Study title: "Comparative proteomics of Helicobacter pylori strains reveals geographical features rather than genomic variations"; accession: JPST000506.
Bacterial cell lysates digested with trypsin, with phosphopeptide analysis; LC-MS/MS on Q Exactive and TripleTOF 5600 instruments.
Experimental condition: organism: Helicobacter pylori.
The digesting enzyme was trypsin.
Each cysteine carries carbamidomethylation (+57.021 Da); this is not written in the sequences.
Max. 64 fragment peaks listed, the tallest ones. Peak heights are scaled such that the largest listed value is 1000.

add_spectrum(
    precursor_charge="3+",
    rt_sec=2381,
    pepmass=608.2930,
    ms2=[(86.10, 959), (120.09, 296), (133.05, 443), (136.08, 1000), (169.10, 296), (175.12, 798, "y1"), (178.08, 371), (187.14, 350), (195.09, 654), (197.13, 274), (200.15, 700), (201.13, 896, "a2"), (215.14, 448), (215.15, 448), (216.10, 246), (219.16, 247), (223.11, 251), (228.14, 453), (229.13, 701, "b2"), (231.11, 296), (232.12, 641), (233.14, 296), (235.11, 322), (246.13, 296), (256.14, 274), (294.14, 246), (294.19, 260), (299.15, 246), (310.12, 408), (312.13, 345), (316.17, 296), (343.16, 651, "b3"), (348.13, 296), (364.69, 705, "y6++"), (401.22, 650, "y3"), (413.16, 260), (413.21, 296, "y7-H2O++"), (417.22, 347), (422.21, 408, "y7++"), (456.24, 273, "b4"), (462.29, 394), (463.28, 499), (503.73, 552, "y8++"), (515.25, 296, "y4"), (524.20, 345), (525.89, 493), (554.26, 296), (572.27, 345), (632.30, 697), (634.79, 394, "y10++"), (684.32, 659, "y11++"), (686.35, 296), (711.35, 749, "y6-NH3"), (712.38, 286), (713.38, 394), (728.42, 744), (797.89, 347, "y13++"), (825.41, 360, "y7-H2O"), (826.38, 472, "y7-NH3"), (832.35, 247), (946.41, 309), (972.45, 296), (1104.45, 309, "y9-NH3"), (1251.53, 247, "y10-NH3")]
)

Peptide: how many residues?
15 residues long.

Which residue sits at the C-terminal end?
R (arginine).

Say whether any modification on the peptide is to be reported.
Yes, it is modified: deamidation on N9.

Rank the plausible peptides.
VENIVFDYN[+0.9840]GRNPER (95%)

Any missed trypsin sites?
n = 1; after R11.

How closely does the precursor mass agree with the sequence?
Against the calculated m/z of 608.2955, the error is -4.1 ppm.